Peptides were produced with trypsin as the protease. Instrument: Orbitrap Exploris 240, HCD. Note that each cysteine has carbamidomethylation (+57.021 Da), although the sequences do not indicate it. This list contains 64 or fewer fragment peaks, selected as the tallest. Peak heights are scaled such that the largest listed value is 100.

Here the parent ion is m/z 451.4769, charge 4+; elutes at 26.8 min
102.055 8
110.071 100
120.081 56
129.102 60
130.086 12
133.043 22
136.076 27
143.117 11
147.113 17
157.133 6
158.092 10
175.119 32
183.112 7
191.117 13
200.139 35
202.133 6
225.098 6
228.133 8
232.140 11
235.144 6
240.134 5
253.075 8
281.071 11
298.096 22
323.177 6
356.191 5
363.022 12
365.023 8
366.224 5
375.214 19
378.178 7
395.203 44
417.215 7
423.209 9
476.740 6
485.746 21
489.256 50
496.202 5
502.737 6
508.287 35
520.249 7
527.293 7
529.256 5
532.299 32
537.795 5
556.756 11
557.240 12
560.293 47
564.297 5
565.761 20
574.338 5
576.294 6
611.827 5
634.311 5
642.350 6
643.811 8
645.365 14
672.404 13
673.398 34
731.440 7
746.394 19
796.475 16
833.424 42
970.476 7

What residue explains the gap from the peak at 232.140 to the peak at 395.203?
Between the peaks lies a gap of 163.063, matching tyrosine (Y), for which the residue mass is 163.063.

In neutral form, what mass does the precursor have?
1801.878 Da, which is the difference m/z − 1.00728 multiplied by 4.

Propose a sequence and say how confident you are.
{"RAFNALCHSTHLYGR": "99%"}

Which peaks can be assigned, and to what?
175.119: y1, 232.140: y2, 395.203: y3, 508.287: y4, 323.177: y5++, 746.394: y6, 565.761: y9++, 375.214: b3, 489.256: b4, 560.293: b5, 970.476: b8, 529.256: b9++, 158.092: y1-NH3, 378.178: y3-NH3, 556.756: y9-H2O++, 520.249: b9-H2O++, 532.299: a5, 225.098: internal HS, 298.096: internal CH, 110.071: imm(H), 120.081: imm(F), 133.043: imm(C(cam)), 136.076: imm(Y)

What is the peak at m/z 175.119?
The m/z 175.119 peak is y1, meaning the last residue (R), charge 1+.

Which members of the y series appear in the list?
y1, y2, y3, y4, y5, y6 and y9.

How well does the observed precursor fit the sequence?
The theoretical m/z is 451.4771, which gives an error of -0.5 ppm.